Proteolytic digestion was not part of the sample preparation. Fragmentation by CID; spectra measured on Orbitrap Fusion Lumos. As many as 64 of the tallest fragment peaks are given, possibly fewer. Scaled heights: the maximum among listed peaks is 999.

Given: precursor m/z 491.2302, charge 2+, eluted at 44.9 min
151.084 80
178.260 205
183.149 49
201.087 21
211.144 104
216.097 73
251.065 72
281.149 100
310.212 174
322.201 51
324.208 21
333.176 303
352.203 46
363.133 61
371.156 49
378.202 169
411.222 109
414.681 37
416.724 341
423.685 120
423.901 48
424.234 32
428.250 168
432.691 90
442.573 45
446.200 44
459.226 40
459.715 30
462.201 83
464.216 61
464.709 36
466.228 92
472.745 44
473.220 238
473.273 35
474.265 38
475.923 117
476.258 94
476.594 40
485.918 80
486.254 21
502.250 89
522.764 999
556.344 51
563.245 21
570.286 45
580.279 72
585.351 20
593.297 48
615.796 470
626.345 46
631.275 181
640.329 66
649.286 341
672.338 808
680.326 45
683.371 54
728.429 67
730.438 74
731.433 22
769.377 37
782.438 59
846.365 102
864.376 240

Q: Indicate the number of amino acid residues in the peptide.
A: Its length is 9 residues.

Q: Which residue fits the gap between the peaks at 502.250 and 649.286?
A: The difference is 147.036, which corresponds to methionine (M) with oxidation, residue mass 147.035.

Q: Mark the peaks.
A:
333.176 y3 +SQV
593.297 y5 +LM[Oxidation]
680.326 y6 +S
502.250 b5
649.286 b6 +M[Oxidation]
864.376 b8 +SQ
462.201 y4-H2O
371.156 b4-H2O
631.275 b6-H2O
846.365 b8-H2O

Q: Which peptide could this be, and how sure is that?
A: ETASLM[Oxidation]SQV - 0.99